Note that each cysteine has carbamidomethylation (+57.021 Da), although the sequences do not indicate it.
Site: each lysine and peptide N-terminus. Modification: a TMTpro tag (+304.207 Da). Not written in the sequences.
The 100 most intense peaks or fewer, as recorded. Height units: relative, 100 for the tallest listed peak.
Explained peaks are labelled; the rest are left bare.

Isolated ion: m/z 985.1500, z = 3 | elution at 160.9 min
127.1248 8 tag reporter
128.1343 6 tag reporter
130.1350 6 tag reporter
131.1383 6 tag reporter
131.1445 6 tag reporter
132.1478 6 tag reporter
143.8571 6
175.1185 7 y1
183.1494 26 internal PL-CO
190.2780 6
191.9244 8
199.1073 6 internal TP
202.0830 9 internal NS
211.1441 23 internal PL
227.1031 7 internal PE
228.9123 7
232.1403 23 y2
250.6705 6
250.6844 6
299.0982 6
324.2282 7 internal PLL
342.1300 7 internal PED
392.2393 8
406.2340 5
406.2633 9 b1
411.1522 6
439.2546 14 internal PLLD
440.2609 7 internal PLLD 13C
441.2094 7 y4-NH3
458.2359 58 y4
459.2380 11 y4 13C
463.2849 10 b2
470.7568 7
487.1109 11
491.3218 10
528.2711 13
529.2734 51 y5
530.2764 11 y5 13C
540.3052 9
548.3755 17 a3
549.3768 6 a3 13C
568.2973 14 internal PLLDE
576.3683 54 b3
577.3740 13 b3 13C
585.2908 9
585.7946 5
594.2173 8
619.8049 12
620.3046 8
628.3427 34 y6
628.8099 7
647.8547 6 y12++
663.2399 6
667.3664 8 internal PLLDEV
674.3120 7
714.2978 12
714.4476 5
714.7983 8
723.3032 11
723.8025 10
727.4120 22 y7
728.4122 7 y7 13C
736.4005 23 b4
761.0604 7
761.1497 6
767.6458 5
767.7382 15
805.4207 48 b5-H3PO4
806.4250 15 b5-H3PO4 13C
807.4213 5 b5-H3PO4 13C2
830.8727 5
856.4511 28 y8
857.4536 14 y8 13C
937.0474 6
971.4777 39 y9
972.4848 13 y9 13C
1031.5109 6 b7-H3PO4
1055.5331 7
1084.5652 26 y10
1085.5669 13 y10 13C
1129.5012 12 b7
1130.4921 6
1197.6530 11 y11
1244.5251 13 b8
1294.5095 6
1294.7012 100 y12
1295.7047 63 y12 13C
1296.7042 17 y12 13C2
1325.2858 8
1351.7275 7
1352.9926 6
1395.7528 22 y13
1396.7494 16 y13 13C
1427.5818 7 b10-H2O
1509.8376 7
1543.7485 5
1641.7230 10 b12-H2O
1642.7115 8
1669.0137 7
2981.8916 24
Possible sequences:
- TGLCS[+79.9663]PEDNSLTPLLDEVVAPEGR	very strong
Mods: phosphorylation on S5
Calculated mass: 2952.4112 Da
Bond coverage: 18 of 23
Source protein: Protein FAM171A2 (Fam171a2, A2A699)
Organism: Mus musculus

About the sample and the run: The sample comes from Mus musculus. Sample details: material: whole brain; time: postnatal day 21; extract: phosphopeptide immunoaffinity enrichment. The protease used was trypsin. The spectra come from Orbitrap Fusion, and fragmentation was by HCD.